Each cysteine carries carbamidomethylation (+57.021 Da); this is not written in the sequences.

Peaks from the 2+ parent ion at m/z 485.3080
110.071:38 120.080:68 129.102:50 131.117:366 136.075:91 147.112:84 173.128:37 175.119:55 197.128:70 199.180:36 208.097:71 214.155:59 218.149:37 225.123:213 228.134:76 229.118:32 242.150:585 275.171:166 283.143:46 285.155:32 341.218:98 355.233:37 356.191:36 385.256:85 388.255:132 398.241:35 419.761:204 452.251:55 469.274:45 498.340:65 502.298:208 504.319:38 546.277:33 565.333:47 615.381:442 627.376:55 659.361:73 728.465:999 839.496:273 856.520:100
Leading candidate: LQILNLGAK
Conf.: 0.99
Mass error: -0.4 ppm; Share of listed intensity explained: 71%; Backbone bonds with an ion: 8 of 8; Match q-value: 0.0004; Order not shown by the fragments: none
Labelled peaks: y1-18 = 129.102, y1 = 147.112, a2 = 214.155, y2 = 218.149, b2-17 = 225.123, int. LN = 228.134, b2 = 242.150, y3 = 275.171, int. NLG = 285.155, int. ILN = 341.218, b3 = 355.233, int. NLGA = 356.191, y4 = 388.255, int. LNLG = 398.241, int. QILN = 469.274, y5 = 502.298, b5-17 = 565.333, y6 = 615.381, y7 = 728.465, y8-17 = 839.496, y8 = 856.520

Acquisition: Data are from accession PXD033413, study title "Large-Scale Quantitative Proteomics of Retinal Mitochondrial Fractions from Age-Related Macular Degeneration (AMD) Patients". The sample comes from Homo sapiens. Experimental condition: material: retinal pigment epithelium, organelle-enriched fraction; clinical group: early AMD (Minnesota Grading System stage 2). Digested with trypsin. Acquisition instrument: Orbitrap Fusion Lumos.